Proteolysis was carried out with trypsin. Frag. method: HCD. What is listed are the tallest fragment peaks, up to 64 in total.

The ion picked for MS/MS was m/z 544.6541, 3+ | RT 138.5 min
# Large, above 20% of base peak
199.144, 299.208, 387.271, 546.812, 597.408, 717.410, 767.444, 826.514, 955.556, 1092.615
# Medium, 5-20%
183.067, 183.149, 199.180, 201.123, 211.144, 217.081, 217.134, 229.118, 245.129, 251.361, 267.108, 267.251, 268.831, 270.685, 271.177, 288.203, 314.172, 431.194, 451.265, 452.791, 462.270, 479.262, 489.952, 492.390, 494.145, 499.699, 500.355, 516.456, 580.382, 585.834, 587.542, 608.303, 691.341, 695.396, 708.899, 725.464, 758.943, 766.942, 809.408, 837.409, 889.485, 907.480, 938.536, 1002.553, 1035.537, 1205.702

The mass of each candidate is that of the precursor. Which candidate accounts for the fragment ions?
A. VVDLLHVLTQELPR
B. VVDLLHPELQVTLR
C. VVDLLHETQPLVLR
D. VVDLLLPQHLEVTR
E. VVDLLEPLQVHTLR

Candidate C.

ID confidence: 99%
Annotation:
- internal PL-CO, 183.149
- b2, 199.144
- internal DL-CO, 201.123
- internal PL, 211.144
- internal DL, 229.118
- internal HE, 267.108
- y2-NH3, 271.177
- y2, 288.203
- y5^2, 299.208
- b3, 314.172
- y3, 387.271
- internal DLLH, 479.262
- y4, 500.355
- y9^2, 546.812
- y5-NH3, 580.382
- y5, 597.408
- y12-NH3^2, 708.899
- y12^2, 717.410
- y6, 725.464
- y13^2, 766.942
- y13^2 isotope, 767.444
- y7, 826.514
- b8-H2O, 889.485
- b8, 907.480
- y8-NH3, 938.536
- y8, 955.556
- b9, 1035.537
- y9, 1092.615
- y10, 1205.702